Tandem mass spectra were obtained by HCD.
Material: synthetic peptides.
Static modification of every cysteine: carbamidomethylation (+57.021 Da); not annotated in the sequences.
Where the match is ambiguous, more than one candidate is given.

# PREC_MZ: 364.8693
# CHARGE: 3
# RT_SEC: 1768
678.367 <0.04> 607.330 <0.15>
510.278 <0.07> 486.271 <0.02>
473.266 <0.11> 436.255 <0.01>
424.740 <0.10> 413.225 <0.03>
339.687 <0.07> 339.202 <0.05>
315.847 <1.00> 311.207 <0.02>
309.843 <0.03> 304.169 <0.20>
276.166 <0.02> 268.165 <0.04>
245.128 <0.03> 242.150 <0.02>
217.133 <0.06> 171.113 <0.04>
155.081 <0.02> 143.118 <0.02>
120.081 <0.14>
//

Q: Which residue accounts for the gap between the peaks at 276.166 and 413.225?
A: The gap equals 137.059 and corresponds to histidine (H), which has a residue mass of 137.059.

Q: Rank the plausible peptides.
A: FPGLAPPHTR
Match probability: 0.99
Close rivals: none

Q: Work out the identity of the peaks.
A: 120.081 is immonium F | 143.118 is int. GL-CO | 155.081 is int. PG | 171.113 is int. GL | 217.133 is a2 | 242.150 is int. GLA | 245.128 is b2 | 268.165 is int. PGL | 276.166 is y2 | 304.169 is y5^2+ | 315.847 is y9^3+ | 339.202 is int. PGLA | 339.687 is y6^2+ | 413.225 is y3 | 424.740 is y8^2+ | 436.255 is int. PGLAP | 473.266 is y9^2+ | 486.271 is b5 | 510.278 is y4 | 607.330 is y5 | 678.367 is y6